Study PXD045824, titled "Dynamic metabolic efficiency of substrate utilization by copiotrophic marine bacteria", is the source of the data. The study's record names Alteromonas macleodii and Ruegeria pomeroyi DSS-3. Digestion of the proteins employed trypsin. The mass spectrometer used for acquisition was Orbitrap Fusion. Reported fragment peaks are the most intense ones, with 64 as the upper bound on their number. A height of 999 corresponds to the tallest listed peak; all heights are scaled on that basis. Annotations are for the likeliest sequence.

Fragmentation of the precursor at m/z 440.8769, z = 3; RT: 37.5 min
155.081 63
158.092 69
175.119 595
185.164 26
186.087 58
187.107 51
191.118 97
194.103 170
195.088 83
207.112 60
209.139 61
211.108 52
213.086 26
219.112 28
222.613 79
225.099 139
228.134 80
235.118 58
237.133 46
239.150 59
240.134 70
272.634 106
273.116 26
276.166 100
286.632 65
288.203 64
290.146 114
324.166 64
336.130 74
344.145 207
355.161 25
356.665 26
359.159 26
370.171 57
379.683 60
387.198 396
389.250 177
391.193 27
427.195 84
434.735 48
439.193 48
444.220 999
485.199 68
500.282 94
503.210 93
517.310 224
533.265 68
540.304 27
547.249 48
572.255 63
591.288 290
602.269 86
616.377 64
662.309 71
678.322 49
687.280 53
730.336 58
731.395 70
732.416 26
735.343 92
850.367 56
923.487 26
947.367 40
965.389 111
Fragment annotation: 175.119 y1, 290.146 y2, 387.198 y3, 194.103 y3 2+, 444.220 y4, 222.613 y4 2+, 591.288 y5, 678.322 y6, 735.343 y7, 850.367 y8, 965.389 y9, 547.249 y10 2+, 228.134 b2, 730.336 b7, 158.092 y1-NH3, 273.116 y2-NH3, 370.171 y3-NH3, 427.195 y4-NH3, 602.269 y11-H2O 2+, 211.108 b2-NH3, 356.665 b7-H2O 2+, 155.081 internal GP, 213.086 internal PD, 359.159 internal KDD
Ranking:
1. VQKDDGSFGPDR, 99%
Molecular formula: C55H85N17O21
Precursor error: -1.3 ppm
Share of listed intensity explained: 56%
Backbone bonds with an ion: 10 of 11
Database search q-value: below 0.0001
Protein: Lipoprotein, putative (SPO3883, Q5LLN9)
Organism: Ruegeria pomeroyi
Neutral mass: 1319.609 Da
Residues the ladder does not order: V1-Q2